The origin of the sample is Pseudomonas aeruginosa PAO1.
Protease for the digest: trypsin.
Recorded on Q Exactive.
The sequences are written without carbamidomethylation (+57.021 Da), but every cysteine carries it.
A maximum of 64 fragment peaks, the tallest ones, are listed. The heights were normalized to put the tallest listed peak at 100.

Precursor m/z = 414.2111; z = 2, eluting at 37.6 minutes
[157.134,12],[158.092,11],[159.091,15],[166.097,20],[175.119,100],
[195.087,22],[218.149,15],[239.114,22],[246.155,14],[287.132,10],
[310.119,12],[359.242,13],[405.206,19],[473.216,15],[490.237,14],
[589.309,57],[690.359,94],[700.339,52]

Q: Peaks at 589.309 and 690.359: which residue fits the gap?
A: The match is threonine (T): gap 101.050, residue mass 101.048.

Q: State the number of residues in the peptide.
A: The peptide has 7 residues.

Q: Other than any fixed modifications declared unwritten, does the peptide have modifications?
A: Yes. Modification entry: oxidation on M4.

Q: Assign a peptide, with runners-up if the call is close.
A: HTPM[Oxidation]VAR - 95%

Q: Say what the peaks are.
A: y1 175.119, y2 246.155, y5 589.309, y6 690.359, b2 239.114, y1-NH3 158.092, parent-H2O(2+) 405.206

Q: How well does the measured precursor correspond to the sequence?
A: By calculation the m/z is 414.2133, which means an error of -5.2 ppm.